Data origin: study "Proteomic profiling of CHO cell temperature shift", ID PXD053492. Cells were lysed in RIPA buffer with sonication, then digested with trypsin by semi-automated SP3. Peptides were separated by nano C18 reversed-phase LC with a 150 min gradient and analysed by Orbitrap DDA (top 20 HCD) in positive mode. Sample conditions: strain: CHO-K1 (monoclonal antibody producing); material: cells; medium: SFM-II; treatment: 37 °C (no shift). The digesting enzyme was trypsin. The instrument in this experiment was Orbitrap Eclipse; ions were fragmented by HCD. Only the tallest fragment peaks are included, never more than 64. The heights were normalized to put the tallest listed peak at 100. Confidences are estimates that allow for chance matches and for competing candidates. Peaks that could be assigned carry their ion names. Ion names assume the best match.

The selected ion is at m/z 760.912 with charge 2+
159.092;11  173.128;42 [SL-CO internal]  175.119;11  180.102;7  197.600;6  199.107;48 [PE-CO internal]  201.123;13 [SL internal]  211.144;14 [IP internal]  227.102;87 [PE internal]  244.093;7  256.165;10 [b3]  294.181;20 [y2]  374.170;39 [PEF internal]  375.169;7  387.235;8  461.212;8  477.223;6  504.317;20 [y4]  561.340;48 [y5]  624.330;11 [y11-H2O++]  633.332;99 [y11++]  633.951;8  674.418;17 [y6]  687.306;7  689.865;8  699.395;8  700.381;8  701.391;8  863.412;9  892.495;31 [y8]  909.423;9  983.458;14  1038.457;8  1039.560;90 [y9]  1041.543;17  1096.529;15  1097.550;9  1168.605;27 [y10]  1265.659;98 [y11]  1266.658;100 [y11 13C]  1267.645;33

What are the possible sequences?
1) AAIPEFMSLGPLFK, probability 99%

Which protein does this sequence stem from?
Coatomer subunit gamma (Copg2, A0A9J7F3U9), residues 653 to 666 (other genes whose proteins hold it: 2).